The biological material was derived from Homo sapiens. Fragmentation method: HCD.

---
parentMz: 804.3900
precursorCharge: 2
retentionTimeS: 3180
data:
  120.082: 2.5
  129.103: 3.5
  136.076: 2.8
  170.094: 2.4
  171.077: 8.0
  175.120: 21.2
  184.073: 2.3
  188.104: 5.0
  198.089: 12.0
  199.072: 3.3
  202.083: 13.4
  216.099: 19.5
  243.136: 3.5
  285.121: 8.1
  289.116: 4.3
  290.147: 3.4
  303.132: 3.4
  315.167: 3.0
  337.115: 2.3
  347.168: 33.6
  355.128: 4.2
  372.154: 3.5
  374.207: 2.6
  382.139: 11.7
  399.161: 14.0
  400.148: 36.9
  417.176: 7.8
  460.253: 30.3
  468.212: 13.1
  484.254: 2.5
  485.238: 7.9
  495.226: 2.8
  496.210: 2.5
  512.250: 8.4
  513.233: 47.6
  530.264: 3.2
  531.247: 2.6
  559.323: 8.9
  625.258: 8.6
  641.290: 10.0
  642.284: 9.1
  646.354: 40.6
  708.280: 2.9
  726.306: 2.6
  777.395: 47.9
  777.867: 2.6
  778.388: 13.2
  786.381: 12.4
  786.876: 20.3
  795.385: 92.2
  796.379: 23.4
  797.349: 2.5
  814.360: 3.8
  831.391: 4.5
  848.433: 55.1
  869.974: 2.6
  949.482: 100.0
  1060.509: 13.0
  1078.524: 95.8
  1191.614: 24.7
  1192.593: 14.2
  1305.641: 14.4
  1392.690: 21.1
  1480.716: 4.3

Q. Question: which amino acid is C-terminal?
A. Arginine (R)

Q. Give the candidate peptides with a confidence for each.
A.
1) QSSNLETAMSVIGDR (almost certain)

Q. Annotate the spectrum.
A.
175.120  y1
184.073  int. SN-H2O
188.104  a2
198.089  b2-H2O
199.072  b2-NH3
202.083  int. SN
216.099  b2
243.136  int. LE
285.121  b3-H2O
289.116  int. SSN
290.147  y2
303.132  b3
315.167  int. SNL
347.168  y3
399.161  b4-H2O
400.148  b4-NH3
417.176  b4
460.253  y4
512.250  b5-H2O
513.233  b5-NH3
530.264  b5
531.247  y10-NH3²⁺
559.323  y5
641.290  b6-H2O
642.284  b6-NH3
646.354  y6
777.395  y7
795.385  parent-H2O²⁺
814.360  b8-NH3
831.391  b8
848.433  y8
949.482  y9
1060.509  y10-H2O
1078.524  y10
1191.614  y11
1305.641  y12
1392.690  y13

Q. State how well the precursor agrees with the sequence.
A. A theoretical m/z of 804.3883 puts the error at +2.1 ppm.

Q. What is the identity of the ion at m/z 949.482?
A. Assignment for m/z 949.482: y9, i.e. the last 9 residues (TAMSVIGDR), charge 1+.

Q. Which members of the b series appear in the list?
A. b2, b3, b4, b5 and b8.